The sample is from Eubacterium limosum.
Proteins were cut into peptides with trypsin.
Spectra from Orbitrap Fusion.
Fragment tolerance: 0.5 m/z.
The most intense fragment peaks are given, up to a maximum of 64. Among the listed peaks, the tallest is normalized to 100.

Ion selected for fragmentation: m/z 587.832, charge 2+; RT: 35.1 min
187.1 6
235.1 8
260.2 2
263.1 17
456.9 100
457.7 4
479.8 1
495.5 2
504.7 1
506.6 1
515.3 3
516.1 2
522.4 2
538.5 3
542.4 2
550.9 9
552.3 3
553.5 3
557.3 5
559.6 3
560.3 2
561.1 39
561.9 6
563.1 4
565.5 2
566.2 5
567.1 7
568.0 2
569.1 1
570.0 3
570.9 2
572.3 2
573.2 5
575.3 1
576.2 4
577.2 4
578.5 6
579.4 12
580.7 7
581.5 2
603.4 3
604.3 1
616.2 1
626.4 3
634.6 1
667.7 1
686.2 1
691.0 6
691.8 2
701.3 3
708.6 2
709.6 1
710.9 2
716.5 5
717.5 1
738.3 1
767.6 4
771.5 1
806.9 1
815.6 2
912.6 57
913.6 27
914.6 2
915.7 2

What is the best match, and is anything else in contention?
MMPVIETLLK (prob. 99%)

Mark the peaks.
{"603.4": "y5", "716.5": "y6", "912.6": "y8", "456.9": "y8²⁺", "263.1": "b2", "572.3": "b5", "701.3": "b6", "235.1": "a2", "717.5": "y6 isotope", "913.6": "y8 isotope"}

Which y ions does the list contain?
y5, y6 and y8.

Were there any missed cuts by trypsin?
It has none.

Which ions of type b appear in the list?
b2, b5 and b6.

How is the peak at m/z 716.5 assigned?
The signal at m/z 716.5 corresponds to y6, namely the last 6 residues (IETLLK), charge 1+.